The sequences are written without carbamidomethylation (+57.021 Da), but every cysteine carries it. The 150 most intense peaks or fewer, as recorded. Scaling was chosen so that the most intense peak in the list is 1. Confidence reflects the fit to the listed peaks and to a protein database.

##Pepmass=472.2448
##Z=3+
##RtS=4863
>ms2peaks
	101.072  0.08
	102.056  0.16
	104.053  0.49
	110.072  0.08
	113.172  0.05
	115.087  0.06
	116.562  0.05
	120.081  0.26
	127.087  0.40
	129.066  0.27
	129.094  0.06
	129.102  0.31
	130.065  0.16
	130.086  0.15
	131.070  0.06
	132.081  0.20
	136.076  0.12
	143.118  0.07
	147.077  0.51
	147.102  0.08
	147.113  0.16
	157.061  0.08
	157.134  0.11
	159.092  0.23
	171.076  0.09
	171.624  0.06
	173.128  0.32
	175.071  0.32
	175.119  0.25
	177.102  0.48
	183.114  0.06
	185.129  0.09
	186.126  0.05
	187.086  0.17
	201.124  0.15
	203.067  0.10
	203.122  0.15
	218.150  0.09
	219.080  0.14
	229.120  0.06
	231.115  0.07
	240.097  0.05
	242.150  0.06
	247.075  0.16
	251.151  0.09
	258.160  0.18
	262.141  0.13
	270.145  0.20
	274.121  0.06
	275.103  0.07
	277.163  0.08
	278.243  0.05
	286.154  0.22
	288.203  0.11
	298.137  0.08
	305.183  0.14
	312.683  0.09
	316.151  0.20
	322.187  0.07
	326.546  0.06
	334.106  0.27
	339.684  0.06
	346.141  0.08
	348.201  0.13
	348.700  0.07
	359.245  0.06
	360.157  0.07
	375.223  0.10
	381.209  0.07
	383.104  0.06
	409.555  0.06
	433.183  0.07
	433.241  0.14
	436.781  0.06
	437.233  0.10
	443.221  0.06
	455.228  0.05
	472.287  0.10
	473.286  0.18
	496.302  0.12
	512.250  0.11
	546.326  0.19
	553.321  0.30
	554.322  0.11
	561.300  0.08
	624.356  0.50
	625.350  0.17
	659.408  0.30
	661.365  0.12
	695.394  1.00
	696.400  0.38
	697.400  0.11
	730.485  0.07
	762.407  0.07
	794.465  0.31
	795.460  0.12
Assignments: y1 = 175.12; y2 = 288.20; y3 = 359.25; y4 = 496.30; y5 = 553.32; y5^2 = 277.16; y6 = 624.36; y6^2 = 312.68; y7 = 695.39; y7^2 = 348.20; y8 = 794.47; b2 = 175.07; y7-17^2 = 339.68; y10-17^2 = 512.25; b2-18 = 157.06; b3-18 = 270.15; a2 = 147.08; internal VAA = 242.15; internal LSD-18 = 298.14; internal LSD = 316.15; internal HAL = 322.19; internal SDM = 334.11; internal DMV = 346.14; imm(M) = 104.05; imm(H) = 110.07; y7^2 iso1 = 348.70; y5 iso1 = 554.32; y7 iso1 = 696.40; y7 iso2 = 697.40
Putative peptide: SSLSDMVAAGHALR
Posterior probability: 0.99
Calculated mass: 1413.7034 Da
Precursor error: +6.4 ppm
Intensity explained: 42%
Protein match: Cilia- and flagella-associated protein 263 (CHLRE_17g717150v5, A0A2K3CQ22)
Residues: 268-281
Protein's organism: Chlamydomonas reinhardtii
Order not shown by the fragments: L3-M6

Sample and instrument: Organism: Chlamydomonas reinhardtii. Cilia isolated by pH shock deciliation and sucrose gradient; RIPA lysis, acetone precipitation, reduction/alkylation, trypsin digestion in SDC; nano-LC C18 (EASY-nLC1200) on Q Exactive HF-X, DDA top 20 HCD; label-free quantification. The sample: strain: 21gr (CC-1690, mt+); genotype: wild type; material: cilia. The protease here was trypsin. Ion dissociation was performed by HCD.